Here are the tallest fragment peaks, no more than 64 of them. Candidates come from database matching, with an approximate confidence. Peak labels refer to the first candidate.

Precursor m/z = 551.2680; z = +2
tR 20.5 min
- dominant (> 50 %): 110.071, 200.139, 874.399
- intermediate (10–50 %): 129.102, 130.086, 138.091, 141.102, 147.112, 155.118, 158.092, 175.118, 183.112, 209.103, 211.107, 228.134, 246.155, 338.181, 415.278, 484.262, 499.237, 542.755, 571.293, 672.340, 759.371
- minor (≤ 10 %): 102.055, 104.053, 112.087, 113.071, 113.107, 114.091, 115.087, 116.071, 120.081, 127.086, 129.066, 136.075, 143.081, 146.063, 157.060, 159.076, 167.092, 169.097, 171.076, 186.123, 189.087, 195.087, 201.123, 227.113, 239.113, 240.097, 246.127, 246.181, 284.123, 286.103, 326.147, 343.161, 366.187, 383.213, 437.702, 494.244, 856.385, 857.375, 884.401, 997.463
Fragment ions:
  175.118 y1 +R
  246.155 y2 +A
  383.213 y3 +H
  484.262 y4 +T
  571.293 y5 +S
  672.340 y6 +T
  759.371 y7 +S
  874.399 y8 +D
  437.702 y8 2+
  494.244 y9 2+ +L
  228.134 b2 +NL
  343.161 b3 +D
  856.385 b8
  158.092 y1-NH3
  366.187 y3-NH3
  857.375 y8-NH3
  211.107 b2-NH3
  200.139 a2
  542.755 precursor-NH3 2+
  171.076 int(ST-H2O)
  189.087 int(ST)
  209.103 int(HA)
  239.113 int(TH)
  326.147 int(STH)
  110.071 Imm-H
  112.087 Imm-R-NH3
Assignment: NLDSTSTHAR
P(correct): 99%
Not ruled out: nothing close
PTMs: none; Chemical formula: C43H72N16O18; Bond coverage: 9 of 9; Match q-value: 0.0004; From protein: Dolichyl-diphosphooligosaccharide--protein glycosyltransferase subunit STT3A (Bm9516, A0A0J9XSG2); Protein positions: 434-443; Species: Brugia malayi

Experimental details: Origin (species): Brugia malayi. Sample conditions: material: microfilariae; time: microfilariae; treatment: PNGase F deglycosylation in 18O water; extract: total tryptic peptides (no enrichment). The digestion used trypsin. Which instrument and fragmentation? Q Exactive and HCD.